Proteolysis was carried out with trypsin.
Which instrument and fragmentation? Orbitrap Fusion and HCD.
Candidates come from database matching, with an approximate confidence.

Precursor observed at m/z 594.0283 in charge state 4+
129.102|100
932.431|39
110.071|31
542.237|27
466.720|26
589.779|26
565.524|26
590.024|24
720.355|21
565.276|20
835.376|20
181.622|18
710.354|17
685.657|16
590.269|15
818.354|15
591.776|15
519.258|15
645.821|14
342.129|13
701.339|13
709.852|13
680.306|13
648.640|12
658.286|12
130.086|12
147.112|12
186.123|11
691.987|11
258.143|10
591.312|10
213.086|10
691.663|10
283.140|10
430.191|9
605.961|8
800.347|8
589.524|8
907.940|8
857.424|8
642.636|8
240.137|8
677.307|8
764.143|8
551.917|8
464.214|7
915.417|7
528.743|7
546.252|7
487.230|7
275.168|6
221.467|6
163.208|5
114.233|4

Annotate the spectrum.
147.112 is y_1, 275.168 is y_2, 591.312 is y_5, 720.355 is y_6, 835.376 is y_7, 932.431 is y_8, 466.720 is y_8++, 645.821 is y_11++, 709.852 is y_12++, 519.258 is y_13+++, 857.424 is y_15++, 907.940 is y_16++, 648.640 is y_17+++, 691.663 is y_18+++, 565.276 is y_20++++, 430.191 is b_4, 818.354 is b_8, 542.237 is b_10++, 591.776 is b_11++, 551.917 is b_15+++, 129.102 is y_1-H2O, 130.086 is y_1-NH3, 258.143 is y_2-NH3, 915.417 is y_8-NH3, 701.339 is y_12-NH3++, 283.140 is b_3-H2O, 800.347 is b_8-H2O, 589.524 is prec-H2O++++, 589.779 is prec-NH3++++, 186.123 is int GK, 213.086 is int PD, 342.129 is int PDE, 110.071 is immonium H, 565.524 is y_20++++ 13C, 710.354 is y_12++ 13C

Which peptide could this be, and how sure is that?
* DGKEETSAHQVMKPDESTQQK, 99%